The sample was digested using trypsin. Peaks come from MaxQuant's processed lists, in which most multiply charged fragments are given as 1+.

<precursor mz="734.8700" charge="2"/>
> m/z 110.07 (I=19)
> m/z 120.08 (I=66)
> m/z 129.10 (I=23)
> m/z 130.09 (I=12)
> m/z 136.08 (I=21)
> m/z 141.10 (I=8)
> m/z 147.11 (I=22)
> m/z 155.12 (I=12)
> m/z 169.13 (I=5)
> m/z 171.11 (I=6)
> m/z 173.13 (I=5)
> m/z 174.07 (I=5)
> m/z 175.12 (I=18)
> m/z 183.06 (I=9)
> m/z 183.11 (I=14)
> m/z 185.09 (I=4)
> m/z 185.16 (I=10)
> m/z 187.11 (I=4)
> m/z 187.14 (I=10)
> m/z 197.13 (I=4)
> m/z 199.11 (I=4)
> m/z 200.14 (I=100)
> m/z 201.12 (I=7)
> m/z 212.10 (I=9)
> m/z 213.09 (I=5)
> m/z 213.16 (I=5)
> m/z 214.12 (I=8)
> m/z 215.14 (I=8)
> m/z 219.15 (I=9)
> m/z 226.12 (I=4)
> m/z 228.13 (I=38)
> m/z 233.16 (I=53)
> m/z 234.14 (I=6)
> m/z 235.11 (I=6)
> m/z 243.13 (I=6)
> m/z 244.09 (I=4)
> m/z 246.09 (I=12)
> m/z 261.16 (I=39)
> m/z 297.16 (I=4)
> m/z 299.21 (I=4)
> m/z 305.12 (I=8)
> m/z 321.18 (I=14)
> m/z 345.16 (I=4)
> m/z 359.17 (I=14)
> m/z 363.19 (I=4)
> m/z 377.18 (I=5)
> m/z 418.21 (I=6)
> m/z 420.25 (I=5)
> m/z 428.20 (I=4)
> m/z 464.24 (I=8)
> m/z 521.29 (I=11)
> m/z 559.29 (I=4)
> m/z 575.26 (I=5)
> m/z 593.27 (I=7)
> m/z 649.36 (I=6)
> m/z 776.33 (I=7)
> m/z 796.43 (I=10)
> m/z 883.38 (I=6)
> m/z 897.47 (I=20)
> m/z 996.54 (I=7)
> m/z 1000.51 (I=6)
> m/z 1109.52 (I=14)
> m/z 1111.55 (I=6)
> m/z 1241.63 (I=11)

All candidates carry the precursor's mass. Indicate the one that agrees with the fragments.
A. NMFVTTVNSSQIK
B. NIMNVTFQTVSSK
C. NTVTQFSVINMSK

B, sequence NIMNVTFQTVSSK.

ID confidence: 90%
Fragment matches: a2 200.14, immonium F 120.08, b2 228.13, y1-H2O 129.10, y1 147.11, y8 897.47, internal-VT-H2O 183.11, b3 359.17, y3 321.18, y1-NH3 130.09, internal-MN 246.09, y5 521.29, y11 1241.63, y7 796.43, internal-NV 214.12, y9 996.54, internal-VT 201.12, y2 234.14, y6 649.36, y4 420.25, internal-TFQ 377.18, internal-VT-CO 173.13, internal-VS 187.11